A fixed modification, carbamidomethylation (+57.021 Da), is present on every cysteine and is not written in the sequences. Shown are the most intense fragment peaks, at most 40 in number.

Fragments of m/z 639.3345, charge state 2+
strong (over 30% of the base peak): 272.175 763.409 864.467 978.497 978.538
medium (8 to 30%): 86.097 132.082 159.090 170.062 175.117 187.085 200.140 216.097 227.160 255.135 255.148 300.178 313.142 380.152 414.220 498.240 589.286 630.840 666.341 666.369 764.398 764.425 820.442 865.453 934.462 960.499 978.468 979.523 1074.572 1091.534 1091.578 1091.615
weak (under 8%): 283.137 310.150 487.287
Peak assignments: y1 +R = 175.12, y5 = 666.37, y6 +P = 763.41, y7 +T = 864.47, y8 +N = 978.50, y9 +L = 1091.58, b3 +WLN = 414.22, y8-H2O = 960.50, y9-NH3 = 1074.57, b4-NH3 = 498.24, a2 = 272.18, int. NT = 216.10, immonium L/I = 86.10, immonium W = 159.09
Potential peptides:
  WLNTPNTYLR - very strong
Modifications: none
Formula: C59H88N16O16
Calculated monoisotopic mass: 1276.6564 Da
Mass error: -1.5 ppm
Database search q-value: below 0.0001
Protein match: Beta-adducin (ADD2, P35612)
Location: 433-442
Protein's organism: Homo sapiens

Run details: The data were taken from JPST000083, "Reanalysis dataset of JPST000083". Material from Homo sapiens was analysed. Experimental condition: strain: 414C2 induced pluripotent stem cell line; material: cells. Proteolytic enzyme: trypsin. For these measurements the instrument was TripleTOF 5600.